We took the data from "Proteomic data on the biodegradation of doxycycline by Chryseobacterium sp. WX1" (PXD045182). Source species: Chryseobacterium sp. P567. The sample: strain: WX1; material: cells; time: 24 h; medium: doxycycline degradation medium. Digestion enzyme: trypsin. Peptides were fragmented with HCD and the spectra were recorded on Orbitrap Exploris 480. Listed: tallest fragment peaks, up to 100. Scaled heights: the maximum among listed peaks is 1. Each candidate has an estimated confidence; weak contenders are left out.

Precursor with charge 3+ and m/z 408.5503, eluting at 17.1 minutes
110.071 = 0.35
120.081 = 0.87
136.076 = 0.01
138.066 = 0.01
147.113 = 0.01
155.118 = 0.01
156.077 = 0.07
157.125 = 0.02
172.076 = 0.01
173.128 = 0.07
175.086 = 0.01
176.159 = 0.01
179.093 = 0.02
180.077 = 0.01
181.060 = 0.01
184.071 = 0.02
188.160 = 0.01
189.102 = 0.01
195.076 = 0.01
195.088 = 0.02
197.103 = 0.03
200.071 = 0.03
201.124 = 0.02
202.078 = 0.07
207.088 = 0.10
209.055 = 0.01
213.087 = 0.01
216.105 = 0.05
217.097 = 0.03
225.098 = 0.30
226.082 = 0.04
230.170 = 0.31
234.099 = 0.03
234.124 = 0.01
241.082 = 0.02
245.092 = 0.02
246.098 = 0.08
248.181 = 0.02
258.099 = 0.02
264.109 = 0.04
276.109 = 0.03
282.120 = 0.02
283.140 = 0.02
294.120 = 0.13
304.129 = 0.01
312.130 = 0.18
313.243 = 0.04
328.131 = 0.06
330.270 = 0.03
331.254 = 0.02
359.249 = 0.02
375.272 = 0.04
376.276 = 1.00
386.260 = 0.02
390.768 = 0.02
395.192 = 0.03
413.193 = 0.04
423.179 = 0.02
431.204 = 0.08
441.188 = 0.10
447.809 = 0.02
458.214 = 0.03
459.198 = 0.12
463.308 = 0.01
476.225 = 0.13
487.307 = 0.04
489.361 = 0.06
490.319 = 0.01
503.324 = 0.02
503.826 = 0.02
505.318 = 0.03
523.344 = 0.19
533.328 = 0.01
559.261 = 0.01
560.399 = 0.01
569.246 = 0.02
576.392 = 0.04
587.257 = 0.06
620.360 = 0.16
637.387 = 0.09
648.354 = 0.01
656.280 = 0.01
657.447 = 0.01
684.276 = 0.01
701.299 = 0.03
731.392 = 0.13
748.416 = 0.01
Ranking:
  HSSFQNFK[TMT6plex] (0.99)
Theoretical neutral mass: 1222.6298 Da; Precursor mass error: -0.6 ppm; Observed mass: 1222.629 Da; Residues whose order the peaks leave open: H1-S2
Assigned peaks:
376.276: y1
523.344: y2
637.387: y3
225.098: b2
312.130: b3
459.198: b4
587.257: b5
701.299: b6
359.249: y1-NH3
620.360: y3-NH3
748.416: y4-NH3
207.088: b2-H2O
294.120: b3-H2O
441.188: b4-H2O
569.246: b5-H2O
684.276: b6-NH3
197.103: a2
431.204: a4
559.261: a5
110.071: imm(H)
120.081: imm(F)
230.170: tag ion